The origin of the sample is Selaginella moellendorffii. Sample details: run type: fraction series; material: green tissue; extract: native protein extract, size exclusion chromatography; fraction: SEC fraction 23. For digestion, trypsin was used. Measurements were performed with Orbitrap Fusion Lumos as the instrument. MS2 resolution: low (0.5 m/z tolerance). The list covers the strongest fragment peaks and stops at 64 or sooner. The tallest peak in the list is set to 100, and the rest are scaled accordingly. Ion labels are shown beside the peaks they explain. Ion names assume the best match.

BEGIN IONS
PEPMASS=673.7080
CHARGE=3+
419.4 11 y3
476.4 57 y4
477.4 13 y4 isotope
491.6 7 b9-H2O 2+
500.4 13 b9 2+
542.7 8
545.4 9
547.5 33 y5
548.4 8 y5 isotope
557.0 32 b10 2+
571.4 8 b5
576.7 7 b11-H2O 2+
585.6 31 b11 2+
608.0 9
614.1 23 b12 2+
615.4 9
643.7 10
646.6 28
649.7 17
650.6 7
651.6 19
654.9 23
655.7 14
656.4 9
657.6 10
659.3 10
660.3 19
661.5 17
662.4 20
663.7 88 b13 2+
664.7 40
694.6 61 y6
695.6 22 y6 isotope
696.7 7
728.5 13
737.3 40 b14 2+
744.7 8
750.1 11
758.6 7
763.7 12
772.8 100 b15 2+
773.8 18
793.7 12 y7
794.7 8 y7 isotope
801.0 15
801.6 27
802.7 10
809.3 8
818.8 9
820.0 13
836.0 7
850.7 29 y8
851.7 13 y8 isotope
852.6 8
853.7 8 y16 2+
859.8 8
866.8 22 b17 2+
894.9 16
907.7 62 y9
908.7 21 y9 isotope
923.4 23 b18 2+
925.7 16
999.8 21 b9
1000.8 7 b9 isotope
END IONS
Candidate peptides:
#1 EALKEPIAFLGGVFAGMLR, very strong
Modified residues: none
Elemental formula: C94H151N23O24S
Monoisotopic mass: 2018.1023 Da
Precursor mass error: -0.1 ppm
Bond coverage: 12 of 18
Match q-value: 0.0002